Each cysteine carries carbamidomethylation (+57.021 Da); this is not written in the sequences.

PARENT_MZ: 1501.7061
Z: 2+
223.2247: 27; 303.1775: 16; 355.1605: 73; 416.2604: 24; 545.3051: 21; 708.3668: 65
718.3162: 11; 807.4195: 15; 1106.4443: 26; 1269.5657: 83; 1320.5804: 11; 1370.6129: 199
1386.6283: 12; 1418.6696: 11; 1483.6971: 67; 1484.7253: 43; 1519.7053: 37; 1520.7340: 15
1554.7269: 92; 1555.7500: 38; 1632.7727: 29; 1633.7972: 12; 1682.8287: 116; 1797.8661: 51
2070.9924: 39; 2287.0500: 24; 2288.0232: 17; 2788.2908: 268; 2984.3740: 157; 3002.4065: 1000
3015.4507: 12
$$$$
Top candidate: LTPEQFSECLDKAITGCNMVYEIQR (confident)
Calculated monoisotopic mass: 3001.3984 Da | Explained intensity: 85% | Bond coverage: 13 of 24 | Protein match: Exosome complex component Rrp41 (ecx1, A0A060HEZ9) | Residues: 204-228 | Species: Nitrososphaera viennensis | Order not shown by the fragments: L1-T2, P3-F6, S7-E8, C9-L10, G16-V20, Q24-R25
Interpreted peaks: y2 (303.1775); internal-PEQ (355.1605); y3 (416.2604); y4 (545.3051); y5 (708.3668); y10 (1269.5657); b11 (1320.5804); y11 (1370.6129); y12 (1483.6971); b13 (1519.7053); y13 (1554.7269); b14 (1632.7727); y14 (1682.8287); y15 (1797.8661); y17 (2070.9924); y19 (2287.0500); y23 (2788.2908); precursor (3002.4065)

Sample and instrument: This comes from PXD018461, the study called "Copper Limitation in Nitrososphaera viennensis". Material from Nitrososphaera viennensis EN76 was analysed. Recorded for this sample: strain: EN76; material: cells; treatment: copper limitation (TETA chelator); time: 13 days; extract: TRIzol protein extract. Digest: trypsin. Data acquired on Q Exactive Plus. These are deconvoluted peaks, so an ion of higher charge, the precursor included, can appear at its 1+ m/z.